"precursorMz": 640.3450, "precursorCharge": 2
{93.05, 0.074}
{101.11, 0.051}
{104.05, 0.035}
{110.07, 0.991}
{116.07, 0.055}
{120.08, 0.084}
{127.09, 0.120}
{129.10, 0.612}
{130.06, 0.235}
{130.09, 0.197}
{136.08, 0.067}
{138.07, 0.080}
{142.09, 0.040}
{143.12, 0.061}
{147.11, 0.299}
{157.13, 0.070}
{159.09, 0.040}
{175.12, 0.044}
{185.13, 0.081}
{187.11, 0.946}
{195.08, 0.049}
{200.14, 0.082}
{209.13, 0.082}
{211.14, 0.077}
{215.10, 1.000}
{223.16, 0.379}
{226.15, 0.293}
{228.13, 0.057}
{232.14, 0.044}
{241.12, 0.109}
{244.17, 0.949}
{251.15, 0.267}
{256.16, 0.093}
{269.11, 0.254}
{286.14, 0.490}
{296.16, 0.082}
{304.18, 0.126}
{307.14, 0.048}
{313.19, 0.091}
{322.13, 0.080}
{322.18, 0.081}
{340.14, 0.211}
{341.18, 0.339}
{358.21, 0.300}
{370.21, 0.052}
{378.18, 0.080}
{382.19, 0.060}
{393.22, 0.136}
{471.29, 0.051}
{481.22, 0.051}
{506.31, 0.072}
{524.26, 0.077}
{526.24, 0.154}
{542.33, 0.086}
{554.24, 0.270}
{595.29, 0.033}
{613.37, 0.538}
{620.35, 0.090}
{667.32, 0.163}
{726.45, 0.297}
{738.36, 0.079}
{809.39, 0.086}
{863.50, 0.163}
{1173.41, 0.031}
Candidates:
1. DVAMHIAAINPK (confidence 99%)
Formula: C56H94N16O16S; Calculated monoisotopic mass: 1278.6754 Da; Precursor mass error: +0.0 ppm; Intensity explained: 83%; Cleavages seen: 10 of 11; Species: Priestia megaterium; Neutral mass: 1278.675 Da; Order not shown by the fragments: D1-V2
Fragment ions:
147.11 y1
244.17 y2
358.21 y3
471.29 y4
542.33 y5
613.37 y6
726.45 y7
863.50 y8
215.10 b2
286.14 b3
554.24 b5
667.32 b6
738.36 b7
809.39 b8
129.10 y1-H2O
130.09 y1-NH3
226.15 y2-H2O
341.18 y3-NH3
187.11 a2
526.24 a5
157.13 internal-IA-CO
185.13 internal-IA
200.14 internal-IN-CO
223.16 internal-HI-CO
228.13 internal-IN
251.15 internal-HI
256.16 internal-IAA
269.11 internal-MH
322.18 internal-HIA
340.14 internal-AMH
370.21 internal-AAIN
382.19 internal-MHI
393.22 internal-HIAA
101.11 immonium K
104.05 immonium M
110.07 immonium H

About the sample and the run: The sample material stems from Priestia megaterium NBRC 15308 = ATCC 14581. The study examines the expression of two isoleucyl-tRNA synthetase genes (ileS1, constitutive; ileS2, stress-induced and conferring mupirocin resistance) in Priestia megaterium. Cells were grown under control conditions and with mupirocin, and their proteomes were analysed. Recorded for this sample: strain: NBRC 15308 (ATCC 14581). The peptides result from digestion with trypsin. The mass spectrometer was Q Exactive.